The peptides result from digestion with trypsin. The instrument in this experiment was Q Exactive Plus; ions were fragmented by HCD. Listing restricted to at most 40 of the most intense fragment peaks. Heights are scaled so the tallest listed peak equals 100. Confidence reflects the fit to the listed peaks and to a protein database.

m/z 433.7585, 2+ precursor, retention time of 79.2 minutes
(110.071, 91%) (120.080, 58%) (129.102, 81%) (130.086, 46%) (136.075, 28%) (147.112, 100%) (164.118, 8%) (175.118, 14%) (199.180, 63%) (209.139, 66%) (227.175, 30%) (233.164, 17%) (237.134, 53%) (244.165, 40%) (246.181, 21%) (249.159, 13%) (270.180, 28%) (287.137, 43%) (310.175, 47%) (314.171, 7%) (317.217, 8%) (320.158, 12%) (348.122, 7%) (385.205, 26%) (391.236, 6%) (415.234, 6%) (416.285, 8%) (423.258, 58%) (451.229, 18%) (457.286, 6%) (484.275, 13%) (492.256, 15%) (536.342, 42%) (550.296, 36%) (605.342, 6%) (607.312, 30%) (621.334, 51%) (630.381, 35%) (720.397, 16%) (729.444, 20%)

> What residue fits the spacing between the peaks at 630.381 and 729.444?
Observed 99.063, residue mass 99.068, matched to valine (V).

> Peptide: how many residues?
It has 8 residues.

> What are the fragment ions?
110.071 H immonium, 129.102 y1-H2O, 130.086 y1-NH3, 147.112 y1, 209.139 a2, 237.134 b2, 246.181 y2, 270.180 VAV internal, 314.171 VVD internal, 317.217 y3, 385.205 VDVA internal, 416.285 y4, 451.229 b4, 550.296 b5, 621.334 b6, 630.381 y6, 720.397 b7, 729.444 y7

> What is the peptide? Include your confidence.
HVVDVAVK (very strong)

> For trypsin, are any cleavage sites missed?
No site was missed.

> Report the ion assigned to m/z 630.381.
mz=630.381; ion=y6; description=the last 6 residues (VDVAVK), charge 1+

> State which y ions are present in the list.
y1, y2, y3, y4, y6 and y7.

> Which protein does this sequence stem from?
Ribosomal protein S6 modification protein-related protein (VC_2333, Q9KPN3), residues 414 to 421.